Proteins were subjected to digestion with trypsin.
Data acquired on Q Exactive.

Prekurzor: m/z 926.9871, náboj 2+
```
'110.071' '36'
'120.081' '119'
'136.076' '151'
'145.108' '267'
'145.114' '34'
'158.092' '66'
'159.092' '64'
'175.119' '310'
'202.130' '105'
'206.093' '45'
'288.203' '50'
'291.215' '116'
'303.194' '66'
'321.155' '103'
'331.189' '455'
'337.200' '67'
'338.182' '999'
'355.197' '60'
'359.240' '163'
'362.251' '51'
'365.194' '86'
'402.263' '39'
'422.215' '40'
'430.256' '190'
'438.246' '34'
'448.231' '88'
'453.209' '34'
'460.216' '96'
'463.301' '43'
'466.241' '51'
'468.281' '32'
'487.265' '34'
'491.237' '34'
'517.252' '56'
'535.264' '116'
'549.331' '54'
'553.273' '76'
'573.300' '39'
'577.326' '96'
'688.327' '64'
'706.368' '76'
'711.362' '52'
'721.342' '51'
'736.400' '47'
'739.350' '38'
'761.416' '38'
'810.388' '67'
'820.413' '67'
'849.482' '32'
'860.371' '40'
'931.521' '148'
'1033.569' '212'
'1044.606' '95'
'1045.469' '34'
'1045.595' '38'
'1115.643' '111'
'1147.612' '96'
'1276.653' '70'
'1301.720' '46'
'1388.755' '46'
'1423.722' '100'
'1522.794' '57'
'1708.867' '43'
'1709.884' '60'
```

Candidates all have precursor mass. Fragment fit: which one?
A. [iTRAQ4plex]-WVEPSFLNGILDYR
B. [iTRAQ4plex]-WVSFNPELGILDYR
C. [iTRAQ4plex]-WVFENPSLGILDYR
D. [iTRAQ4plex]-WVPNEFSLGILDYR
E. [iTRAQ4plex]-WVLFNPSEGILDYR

The answer is [iTRAQ4plex]-WVFENPSLGILDYR, option C. Series b and y, matched ions: 8 for A, 9 for B, 15 for C, 9 for D and 8 for E.

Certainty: near certain, 99%
Fragment matches: imm. F 120.081 | imm. Y 136.076 | cleaved tag 145.108 | y1-NH3 158.092 | imm. W 159.092 | y1 175.119 | a1 303.194 | y2-NH3 321.155 | b1 331.189 | y2 338.182 | internal PSLG 355.197 | a2 402.263 | b2 430.256 | y3 453.209 | internal PSLGI 468.281 | a3 549.331 | b3 577.326 | b4 706.368 | y6 736.400 | b5 820.413 | y7 849.482 | y9 1033.569 | y10 1147.612 | y11 1276.653 | y12 1423.722 | y13 1522.794